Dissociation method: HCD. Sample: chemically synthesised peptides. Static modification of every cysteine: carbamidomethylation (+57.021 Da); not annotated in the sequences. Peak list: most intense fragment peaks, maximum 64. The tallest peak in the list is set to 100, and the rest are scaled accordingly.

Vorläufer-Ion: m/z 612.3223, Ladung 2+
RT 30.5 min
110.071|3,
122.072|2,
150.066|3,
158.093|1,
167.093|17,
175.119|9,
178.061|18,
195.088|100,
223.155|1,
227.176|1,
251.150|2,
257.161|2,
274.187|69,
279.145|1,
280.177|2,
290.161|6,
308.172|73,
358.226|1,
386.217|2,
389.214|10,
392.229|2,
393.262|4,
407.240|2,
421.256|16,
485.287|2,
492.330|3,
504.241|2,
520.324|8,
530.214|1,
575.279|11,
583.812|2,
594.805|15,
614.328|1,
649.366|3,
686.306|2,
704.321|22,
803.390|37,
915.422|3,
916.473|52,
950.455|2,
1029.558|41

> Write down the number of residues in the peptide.
11 amino acid residues.

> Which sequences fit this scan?
GHLLVEADDVR (very strong)

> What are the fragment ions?
175.12 [y1], 274.19 [y2], 389.21 [y3], 504.24 [y4], 575.28 [y5], 704.32 [y6], 803.39 [y7], 916.47 [y8], 1029.56 [y9], 583.81 [y10++], 195.09 [b2], 308.17 [b3], 421.26 [b4], 520.32 [b5], 649.37 [b6], 950.46 [b9], 158.09 [y1-NH3], 257.16 [y2-NH3], 686.31 [y6-H2O], 290.16 [b3-H2O], 167.09 [a2], 280.18 [a3], 393.26 [a4], 492.33 [a5], 223.16 [internal HL-CO], 227.18 [internal LL], 251.15 [internal HL], 110.07 [immonium H]

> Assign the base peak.
The peak at m/z 195.088 is assigned to b2, which represents the first 2 residues (GH), charge 1+.

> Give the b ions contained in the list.
b2, b3, b4, b5, b6 and b9.

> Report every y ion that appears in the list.
y1, y2, y3, y4, y5, y6, y7, y8, y9 and y10.

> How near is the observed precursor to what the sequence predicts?
Theoretical m/z 612.3226; mass error -0.5 ppm.